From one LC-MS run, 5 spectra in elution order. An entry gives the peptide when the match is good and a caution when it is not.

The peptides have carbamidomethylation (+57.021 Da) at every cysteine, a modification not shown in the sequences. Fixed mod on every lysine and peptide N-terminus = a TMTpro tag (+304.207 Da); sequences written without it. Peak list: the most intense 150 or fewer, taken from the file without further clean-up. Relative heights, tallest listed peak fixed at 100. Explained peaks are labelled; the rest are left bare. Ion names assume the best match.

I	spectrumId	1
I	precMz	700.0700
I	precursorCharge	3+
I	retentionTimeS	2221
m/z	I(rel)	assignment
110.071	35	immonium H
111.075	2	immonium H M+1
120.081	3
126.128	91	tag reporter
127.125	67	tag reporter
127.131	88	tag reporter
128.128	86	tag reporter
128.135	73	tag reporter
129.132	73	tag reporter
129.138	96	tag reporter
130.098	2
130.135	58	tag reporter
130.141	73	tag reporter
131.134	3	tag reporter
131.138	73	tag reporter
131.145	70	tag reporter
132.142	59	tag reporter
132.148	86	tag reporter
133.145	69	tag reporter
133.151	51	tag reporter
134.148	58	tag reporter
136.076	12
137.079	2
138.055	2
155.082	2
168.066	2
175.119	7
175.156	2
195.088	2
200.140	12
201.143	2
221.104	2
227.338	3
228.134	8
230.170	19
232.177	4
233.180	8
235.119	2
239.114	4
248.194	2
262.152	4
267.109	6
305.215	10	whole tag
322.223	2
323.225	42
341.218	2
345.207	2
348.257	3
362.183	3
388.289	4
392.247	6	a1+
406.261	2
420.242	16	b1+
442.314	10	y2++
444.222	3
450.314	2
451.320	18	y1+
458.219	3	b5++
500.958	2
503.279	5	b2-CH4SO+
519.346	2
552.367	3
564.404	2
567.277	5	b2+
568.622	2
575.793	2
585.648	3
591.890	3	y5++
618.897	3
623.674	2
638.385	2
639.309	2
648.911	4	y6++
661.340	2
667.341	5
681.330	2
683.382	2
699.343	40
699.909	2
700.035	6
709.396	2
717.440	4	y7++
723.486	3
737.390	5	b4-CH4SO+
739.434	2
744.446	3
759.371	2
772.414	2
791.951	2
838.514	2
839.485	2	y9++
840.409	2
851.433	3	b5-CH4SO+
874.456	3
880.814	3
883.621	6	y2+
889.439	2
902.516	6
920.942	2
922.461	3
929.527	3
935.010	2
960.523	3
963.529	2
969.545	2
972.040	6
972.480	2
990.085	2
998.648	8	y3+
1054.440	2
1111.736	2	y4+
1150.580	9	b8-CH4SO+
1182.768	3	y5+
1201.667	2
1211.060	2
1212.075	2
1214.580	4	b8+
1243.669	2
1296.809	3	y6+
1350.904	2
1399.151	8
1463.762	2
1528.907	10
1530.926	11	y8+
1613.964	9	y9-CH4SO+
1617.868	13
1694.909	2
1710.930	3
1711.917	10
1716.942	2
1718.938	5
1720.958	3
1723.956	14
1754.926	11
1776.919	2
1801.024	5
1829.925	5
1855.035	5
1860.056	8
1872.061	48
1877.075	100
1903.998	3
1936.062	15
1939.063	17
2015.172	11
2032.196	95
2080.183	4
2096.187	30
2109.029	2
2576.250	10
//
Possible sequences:
* DM[Oxidation]PHNALDKK via the M+1 peak (confidence 0.99)
Chemical formula: C73[13C]21H156N18[15N]6O26S | Calculated mass: 2096.1870 Da | Intensity explained: 64% | Backbone bonds with an ion: 9 of 9 | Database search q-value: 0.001

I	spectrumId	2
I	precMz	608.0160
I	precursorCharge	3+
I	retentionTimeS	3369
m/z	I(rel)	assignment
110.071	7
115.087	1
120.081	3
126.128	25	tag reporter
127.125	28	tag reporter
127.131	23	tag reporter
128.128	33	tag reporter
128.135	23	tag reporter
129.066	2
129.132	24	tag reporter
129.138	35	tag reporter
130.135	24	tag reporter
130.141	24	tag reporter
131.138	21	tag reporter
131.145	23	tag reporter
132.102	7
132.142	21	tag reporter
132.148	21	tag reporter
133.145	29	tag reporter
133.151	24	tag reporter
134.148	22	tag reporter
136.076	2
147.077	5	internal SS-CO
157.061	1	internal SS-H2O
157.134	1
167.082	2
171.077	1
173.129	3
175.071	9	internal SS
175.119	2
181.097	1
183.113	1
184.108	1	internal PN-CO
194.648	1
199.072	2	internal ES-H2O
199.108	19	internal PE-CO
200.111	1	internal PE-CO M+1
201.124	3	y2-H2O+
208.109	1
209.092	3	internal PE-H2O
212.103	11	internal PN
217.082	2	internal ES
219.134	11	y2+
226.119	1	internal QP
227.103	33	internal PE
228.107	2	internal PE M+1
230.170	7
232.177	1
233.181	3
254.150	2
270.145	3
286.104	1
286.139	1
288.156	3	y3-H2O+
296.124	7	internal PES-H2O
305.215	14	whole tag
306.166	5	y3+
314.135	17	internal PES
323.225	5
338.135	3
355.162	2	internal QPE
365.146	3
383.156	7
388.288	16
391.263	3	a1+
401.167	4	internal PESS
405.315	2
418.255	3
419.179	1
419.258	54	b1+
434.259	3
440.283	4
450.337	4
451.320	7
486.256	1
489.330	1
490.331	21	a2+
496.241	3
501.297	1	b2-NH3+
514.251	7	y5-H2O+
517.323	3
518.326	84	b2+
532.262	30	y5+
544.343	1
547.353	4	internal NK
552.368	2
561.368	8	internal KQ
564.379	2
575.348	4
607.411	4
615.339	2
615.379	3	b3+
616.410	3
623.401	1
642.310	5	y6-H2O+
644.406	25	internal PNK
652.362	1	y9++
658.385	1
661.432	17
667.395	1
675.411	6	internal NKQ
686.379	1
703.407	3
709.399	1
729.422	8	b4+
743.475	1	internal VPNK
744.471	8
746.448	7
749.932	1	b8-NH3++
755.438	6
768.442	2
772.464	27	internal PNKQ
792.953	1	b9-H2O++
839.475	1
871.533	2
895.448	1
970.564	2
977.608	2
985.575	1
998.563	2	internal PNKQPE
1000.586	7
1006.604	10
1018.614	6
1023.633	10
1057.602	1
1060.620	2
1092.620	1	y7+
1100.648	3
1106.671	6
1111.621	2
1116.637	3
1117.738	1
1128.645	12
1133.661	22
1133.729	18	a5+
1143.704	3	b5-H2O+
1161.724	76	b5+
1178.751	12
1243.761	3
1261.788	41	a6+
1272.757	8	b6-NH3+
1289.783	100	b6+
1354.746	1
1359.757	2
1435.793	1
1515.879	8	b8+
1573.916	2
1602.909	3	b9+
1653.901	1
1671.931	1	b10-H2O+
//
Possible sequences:
* NVPNKQPESSL via the M+1 peak (confidence 0.99)
Chemical formula: C67[13C]14H135N17[15N]4O25 | Calculated mass: 1820.0289 Da | Intensity explained: 78% | Backbone bonds with an ion: 8 of 10 | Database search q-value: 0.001

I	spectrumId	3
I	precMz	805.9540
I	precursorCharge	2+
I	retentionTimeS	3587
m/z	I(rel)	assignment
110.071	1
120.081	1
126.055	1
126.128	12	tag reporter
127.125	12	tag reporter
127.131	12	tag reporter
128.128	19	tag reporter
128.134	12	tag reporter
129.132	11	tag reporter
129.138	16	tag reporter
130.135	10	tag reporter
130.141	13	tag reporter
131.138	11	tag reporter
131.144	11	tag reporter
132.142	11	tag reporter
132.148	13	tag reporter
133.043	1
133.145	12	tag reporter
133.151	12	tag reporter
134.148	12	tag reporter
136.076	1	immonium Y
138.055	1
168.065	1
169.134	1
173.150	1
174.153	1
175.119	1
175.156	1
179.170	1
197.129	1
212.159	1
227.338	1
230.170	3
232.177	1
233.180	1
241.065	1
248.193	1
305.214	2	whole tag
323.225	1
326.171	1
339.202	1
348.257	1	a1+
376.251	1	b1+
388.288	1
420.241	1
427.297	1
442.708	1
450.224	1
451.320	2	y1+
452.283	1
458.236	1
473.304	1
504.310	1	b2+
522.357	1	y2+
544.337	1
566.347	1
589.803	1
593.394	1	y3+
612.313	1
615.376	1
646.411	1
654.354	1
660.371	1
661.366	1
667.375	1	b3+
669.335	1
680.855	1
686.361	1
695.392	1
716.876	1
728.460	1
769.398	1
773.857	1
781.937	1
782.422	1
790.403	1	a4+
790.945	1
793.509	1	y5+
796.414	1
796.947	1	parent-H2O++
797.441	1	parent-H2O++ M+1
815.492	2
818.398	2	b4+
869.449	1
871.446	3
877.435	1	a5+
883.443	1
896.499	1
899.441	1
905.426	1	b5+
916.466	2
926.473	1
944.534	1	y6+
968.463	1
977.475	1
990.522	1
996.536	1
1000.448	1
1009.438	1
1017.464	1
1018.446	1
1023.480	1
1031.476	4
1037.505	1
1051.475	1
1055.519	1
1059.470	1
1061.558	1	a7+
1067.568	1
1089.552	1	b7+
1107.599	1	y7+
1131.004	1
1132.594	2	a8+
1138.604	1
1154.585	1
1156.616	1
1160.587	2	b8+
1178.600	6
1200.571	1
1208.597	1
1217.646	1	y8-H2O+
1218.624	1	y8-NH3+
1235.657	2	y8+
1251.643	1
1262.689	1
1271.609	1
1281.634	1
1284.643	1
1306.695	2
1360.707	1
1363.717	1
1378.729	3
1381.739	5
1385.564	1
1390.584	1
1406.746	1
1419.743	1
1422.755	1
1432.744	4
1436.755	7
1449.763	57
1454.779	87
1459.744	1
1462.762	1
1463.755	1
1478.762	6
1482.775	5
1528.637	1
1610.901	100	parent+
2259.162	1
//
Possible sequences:
* AQYESLAAK + a sodium ion in place of a proton (+21.982 Da) (site open) (confidence 0.40)
* another sequence or form (confidence 0.60)

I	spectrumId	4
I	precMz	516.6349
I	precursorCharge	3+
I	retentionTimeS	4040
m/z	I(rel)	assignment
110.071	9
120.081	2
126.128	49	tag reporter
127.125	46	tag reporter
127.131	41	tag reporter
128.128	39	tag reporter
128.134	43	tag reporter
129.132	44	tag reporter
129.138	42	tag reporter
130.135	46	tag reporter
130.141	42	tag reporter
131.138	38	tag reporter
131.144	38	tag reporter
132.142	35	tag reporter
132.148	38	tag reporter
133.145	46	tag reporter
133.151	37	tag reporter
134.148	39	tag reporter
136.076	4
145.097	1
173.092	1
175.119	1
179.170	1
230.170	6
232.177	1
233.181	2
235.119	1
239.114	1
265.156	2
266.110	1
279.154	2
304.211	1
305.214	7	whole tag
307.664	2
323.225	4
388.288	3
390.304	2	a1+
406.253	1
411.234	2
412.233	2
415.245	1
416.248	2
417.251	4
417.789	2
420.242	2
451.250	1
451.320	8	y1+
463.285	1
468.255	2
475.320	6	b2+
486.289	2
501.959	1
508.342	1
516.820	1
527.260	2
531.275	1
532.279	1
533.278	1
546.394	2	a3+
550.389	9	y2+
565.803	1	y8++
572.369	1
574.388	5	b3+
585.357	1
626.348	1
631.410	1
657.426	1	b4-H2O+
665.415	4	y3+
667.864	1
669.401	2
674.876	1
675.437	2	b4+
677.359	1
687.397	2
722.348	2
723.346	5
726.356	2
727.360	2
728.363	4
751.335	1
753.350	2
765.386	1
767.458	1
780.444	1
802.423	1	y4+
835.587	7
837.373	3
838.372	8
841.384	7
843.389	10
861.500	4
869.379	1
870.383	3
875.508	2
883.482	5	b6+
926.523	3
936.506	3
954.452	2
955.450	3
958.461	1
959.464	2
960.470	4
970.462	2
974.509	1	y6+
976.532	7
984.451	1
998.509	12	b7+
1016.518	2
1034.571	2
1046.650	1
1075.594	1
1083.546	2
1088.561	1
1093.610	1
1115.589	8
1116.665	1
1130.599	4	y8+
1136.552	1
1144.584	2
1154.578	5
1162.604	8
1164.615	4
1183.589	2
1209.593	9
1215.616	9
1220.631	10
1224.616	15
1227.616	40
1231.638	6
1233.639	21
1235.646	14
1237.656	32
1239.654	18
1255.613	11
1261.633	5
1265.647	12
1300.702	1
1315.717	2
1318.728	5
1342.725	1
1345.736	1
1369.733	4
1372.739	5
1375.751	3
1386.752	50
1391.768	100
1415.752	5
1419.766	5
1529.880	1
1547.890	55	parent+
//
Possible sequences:
* LGVTADDVK + a sodium ion in place of a proton (+21.982 Da) (site open) (confidence 0.40)
* another sequence or form (confidence 0.60)

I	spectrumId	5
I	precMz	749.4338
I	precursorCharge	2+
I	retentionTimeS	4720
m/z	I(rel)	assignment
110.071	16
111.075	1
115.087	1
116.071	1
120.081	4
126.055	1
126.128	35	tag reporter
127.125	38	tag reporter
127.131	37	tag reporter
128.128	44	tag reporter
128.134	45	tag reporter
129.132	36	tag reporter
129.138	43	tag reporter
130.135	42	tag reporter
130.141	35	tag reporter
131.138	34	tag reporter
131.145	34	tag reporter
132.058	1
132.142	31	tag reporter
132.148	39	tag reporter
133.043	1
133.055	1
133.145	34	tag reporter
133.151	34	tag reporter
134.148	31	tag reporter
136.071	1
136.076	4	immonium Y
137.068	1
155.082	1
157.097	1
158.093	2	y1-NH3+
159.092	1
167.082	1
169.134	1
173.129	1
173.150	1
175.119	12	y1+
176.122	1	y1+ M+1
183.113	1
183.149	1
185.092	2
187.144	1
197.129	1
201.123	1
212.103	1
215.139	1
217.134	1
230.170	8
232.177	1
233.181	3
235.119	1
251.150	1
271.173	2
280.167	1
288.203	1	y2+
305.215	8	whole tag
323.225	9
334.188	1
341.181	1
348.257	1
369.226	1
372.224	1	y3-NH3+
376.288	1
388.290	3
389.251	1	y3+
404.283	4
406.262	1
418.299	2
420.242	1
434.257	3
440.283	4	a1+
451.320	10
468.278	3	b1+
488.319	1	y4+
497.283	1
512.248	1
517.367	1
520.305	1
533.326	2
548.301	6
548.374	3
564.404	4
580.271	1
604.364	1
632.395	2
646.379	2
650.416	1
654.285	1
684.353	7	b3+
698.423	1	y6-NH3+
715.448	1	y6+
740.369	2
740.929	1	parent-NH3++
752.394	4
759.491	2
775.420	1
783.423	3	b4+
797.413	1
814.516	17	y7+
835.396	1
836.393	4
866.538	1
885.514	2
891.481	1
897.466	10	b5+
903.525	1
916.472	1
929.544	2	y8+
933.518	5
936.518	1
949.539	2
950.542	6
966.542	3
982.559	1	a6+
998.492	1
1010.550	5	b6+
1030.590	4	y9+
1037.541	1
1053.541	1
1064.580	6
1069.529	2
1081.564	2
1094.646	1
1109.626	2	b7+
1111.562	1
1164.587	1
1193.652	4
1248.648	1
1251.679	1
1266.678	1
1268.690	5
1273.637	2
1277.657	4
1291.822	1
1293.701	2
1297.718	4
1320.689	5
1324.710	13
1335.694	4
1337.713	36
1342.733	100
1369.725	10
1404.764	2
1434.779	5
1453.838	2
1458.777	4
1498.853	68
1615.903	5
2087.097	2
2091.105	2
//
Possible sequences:
* YTDVNIVTIR (confidence 0.99)
Chemical formula: C61[13C]7H113N15[15N]2O20 | Calculated mass: 1496.8523 Da | Intensity explained: 59% | Backbone bonds with an ion: 9 of 9 | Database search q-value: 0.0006

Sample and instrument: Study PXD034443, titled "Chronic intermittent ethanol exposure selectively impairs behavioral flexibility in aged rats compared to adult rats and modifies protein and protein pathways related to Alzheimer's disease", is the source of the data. This sample is of Rattus norvegicus origin. Recorded for this sample: material: hippocampus; time: young adult (8 weeks old at start); tmt mix: ethanol gavage and water gavage rats; fraction: 3. Cleaved with trypsin. Instrument for these spectra: Q Exactive HF.